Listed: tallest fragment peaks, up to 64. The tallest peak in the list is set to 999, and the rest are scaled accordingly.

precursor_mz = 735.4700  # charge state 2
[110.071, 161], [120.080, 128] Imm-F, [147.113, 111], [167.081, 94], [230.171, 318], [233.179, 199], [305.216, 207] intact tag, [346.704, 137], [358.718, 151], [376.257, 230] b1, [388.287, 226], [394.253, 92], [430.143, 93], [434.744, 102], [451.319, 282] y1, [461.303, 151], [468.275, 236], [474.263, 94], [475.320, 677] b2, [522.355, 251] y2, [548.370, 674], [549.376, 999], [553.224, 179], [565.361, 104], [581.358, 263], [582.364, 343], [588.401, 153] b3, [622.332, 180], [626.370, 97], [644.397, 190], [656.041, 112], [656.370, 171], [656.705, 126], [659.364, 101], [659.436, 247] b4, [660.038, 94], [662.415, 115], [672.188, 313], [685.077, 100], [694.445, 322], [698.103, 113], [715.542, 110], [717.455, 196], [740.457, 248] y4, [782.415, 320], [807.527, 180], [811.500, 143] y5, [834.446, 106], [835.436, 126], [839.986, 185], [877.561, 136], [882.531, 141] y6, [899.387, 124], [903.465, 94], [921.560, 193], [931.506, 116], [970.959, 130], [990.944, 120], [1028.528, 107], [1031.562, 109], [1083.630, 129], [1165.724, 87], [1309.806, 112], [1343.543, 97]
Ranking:
1. [TMTpro]-AVIAAAFAK[TMTpro] (99%)
PTMs: a TMTpro tag on the N-terminus and a TMTpro tag on K9; Mass error: -0.6 ppm; Share of listed intensity explained: 22%; Protein: Calcyphosin (CAPS, Q13938); Location: 182-190; Species: Homo sapiens; Order taken from the database: A6-F7

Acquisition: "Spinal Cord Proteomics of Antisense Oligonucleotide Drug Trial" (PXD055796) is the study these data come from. The specimen is from Homo sapiens. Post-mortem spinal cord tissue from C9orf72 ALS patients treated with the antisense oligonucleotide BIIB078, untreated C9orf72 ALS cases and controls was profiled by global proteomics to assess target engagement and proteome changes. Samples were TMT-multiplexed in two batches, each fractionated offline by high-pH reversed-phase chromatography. Experimental condition: run type: fraction series; material: spinal cord tissue; extract: high-pH reversed-phase peptide fraction; fraction: 43. Proteins were subjected to digestion with trypsin. MS instrument: Orbitrap Astral | fragmentation: HCD.